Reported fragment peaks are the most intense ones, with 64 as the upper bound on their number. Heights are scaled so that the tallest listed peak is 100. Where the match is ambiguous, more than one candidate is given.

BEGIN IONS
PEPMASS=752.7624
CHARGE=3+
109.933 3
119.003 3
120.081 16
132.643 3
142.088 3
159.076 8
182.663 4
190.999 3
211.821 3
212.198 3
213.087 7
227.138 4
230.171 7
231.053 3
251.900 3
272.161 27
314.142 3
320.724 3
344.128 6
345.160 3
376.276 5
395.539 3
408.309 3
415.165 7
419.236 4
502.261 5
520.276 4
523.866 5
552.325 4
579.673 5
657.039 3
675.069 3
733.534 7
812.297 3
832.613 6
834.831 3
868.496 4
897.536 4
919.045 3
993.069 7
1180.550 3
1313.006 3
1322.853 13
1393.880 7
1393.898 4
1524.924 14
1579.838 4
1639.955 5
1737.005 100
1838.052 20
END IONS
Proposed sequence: TGLFTPDMAFETIVK(+229.16)K(+229.16)
Confidence: 99%
Modifications: a TMT 6/10/11-plex tag on K15 and a TMT 6/10/11-plex tag on K16
Mass error: +0.6 ppm
Share of listed intensity explained: 72%
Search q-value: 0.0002
Protein: Dynamin-1 (Dnm1, P39053)
Location: 400-415
Neutral mass: 2255.265 Da
Residues whose order the peaks leave open: T1-G2, F10-E11, T12-V14
Ion assignments: 120.081 (imm. F) | 159.076 (b2) | 213.087 (int(PD)) | 230.171 (cleaved tag) | 272.161 (b3) | 344.128 (int(PDM)) | 376.276 (y1) | 415.165 (int(PDMA)) | 502.261 (b5-18) | 520.276 (b5) | 523.866 (y5^2) | 733.534 (y2) | 993.069 (y13^2) | 1322.853 (y7) | 1393.880 (y8) | 1524.924 (y9) | 1639.955 (y10) | 1737.005 (y11) | 1838.052 (y12)

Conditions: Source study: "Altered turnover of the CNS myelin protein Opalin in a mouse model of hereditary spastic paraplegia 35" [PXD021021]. The biological material was derived from Mus musculus. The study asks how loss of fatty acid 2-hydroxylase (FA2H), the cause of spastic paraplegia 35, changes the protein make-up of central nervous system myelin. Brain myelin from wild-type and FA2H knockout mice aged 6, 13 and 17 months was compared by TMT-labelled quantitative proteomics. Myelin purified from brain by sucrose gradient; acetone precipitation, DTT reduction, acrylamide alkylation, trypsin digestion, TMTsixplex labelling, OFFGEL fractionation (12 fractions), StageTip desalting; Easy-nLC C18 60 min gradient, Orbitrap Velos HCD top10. Conditions of this sample: material: brain myelin; mixed conditions: wild type and FA2H knockout at 6, 13 and 17 months. Digestion enzyme: trypsin. Note that the instrument was LTQ Orbitrap Velos. Fragments with a clear isotope pattern were recalculated as singly charged ions.